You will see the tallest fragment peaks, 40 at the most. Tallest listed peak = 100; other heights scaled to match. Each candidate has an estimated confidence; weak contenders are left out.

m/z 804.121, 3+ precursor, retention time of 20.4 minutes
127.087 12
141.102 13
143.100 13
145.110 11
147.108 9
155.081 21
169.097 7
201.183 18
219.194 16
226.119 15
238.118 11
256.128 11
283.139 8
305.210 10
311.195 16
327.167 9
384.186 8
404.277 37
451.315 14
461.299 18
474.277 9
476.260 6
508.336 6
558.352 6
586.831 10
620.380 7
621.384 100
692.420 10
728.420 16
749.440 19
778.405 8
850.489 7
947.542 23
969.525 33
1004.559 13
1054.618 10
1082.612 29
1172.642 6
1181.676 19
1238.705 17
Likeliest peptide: (+304.21)-VGPP(+15.99)GPSGIVGPAGPTGAP(+15.99)GK(+304.21)
Probability correct: 75%
Identified fragments:
127.087 12 int(GP-CO)
141.102 13 int(PA-CO)
143.100 13 ?
145.110 11 ?
147.108 9 ?
155.081 21 int(GP)
169.097 7 int(PA)
201.183 18 ?
219.194 16 ?
226.119 15 int(GPA)
238.118 11 int(GPT-H2O)
256.128 11 int(GPT)
283.139 8 int(GPAG)
305.210 10 cleaved tag
311.195 16 y3++
327.167 9 int(AGPT)
384.186 8 ?
404.277 37 b1
451.315 14 y1
461.299 18 b2
474.277 9 y7++
476.260 6 ?
508.336 6 y2
558.352 6 b3
586.831 10 y10++
620.380 7 ?
621.384 100 y3
692.420 10 y4
728.420 16 b5
749.440 19 y5
778.405 8 ?
850.489 7 y6
947.542 23 y7
969.525 33 b8
1004.559 13 y8
1054.618 10 a9
1082.612 29 b9
1172.642 6 y10
1181.676 19 b10
1238.705 17 b11

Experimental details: The biological source of the sample is Ctenopharyngodon idella. Grass carp were immunised with a targeted-epitope gene vaccine against Vibrio mimicus and the host proteome was compared with a control using iTRAQ labelling. The samples were the same as those used for RNA sequencing. Cleaved with trypsin. The instrument used was Q Exactive.